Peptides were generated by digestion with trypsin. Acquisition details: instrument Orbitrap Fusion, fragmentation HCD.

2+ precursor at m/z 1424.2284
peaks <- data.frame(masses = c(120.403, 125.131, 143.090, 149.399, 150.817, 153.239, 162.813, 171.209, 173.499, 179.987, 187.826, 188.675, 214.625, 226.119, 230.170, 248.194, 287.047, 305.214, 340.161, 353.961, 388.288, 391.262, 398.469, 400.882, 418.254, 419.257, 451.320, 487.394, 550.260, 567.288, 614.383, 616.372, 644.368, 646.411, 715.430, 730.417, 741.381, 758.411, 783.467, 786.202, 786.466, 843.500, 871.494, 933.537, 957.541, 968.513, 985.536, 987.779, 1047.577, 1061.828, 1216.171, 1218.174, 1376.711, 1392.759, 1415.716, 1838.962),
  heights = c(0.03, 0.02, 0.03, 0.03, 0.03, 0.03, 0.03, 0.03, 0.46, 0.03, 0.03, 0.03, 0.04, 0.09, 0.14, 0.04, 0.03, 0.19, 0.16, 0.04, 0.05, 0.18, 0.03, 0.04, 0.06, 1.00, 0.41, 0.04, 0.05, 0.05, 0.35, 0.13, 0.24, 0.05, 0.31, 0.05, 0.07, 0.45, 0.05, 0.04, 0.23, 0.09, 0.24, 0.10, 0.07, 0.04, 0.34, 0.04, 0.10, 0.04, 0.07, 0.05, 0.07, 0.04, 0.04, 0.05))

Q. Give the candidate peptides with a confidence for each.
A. (tmtpro)-NPQNINPSSSQNSQNFATYK(tmtpro) (high, 99%)

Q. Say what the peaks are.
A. PQ internal (226.119) | whole tag (305.214) | PQN internal (340.161) | a1+ (391.262) | b1+ (419.257) | y1+ (451.320) | PQNIN internal (567.288) | y2+ (614.383) | a3+ (616.372) | b3+ (644.368) | y3+ (715.430) | a4+ (730.417) | b4-NH3+ (741.381) | b4+ (758.411) | y4+ (786.466) | a5+ (843.500) | b5+ (871.494) | y5+ (933.537) | a6+ (957.541) | b6-NH3+ (968.513) | b6+ (985.536) | y6+ (1047.577) | y9+ (1376.711) | p-NH3++ (1415.716)

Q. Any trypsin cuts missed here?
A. Zero missed sites.

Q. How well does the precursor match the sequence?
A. That is an error of -0.8 ppm, since the calculated m/z is 1424.2295.

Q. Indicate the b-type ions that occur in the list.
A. b1, b3, b4, b5 and b6.